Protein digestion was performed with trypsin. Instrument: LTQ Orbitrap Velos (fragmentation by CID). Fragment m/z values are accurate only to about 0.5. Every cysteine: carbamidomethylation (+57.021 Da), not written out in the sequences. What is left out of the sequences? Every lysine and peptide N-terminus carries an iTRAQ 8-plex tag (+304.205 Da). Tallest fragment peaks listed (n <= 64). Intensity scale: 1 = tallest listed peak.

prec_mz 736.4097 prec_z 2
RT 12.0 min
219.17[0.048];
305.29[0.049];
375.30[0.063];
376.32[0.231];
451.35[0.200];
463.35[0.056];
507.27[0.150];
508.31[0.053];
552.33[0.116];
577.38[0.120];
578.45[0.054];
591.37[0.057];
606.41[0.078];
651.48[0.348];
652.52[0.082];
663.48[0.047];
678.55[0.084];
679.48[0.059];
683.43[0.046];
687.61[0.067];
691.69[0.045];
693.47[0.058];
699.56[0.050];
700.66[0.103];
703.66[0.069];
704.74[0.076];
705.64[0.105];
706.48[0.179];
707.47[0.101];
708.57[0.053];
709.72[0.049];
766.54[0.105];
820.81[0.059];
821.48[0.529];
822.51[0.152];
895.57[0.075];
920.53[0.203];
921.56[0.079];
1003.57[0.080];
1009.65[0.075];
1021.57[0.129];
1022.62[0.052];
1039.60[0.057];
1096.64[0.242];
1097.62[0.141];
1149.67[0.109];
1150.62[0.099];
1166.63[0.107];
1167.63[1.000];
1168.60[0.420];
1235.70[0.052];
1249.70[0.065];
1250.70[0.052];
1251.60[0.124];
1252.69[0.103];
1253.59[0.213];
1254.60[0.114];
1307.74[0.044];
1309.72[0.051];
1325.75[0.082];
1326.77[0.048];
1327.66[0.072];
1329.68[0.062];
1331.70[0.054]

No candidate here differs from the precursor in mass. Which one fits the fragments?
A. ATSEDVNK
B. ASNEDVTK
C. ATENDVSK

B - ASNEDVTK. Matched b and y ions: 5 for A, 14 for B and 5 for C.

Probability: 99%
Explained peaks: 821.48: b5 | 651.48: y3 | 1096.64: y7 | 376.32: b1 | 920.53: b6 | 451.35: y1 | 706.48: b4 | 822.51: b5 iso1 | 1097.62: y7 iso1 | 1021.57: b7 | 577.38: b3 | 552.33: y2 | 766.54: y4 | 707.47: b4 iso1 | 652.52: y3 iso1 | 1003.57: b7-H2O | 921.56: b6 iso1 | 1009.65: y6 | 895.57: y5 | 463.35: b2 | 578.45: b3 iso1 | 1022.62: b7 iso1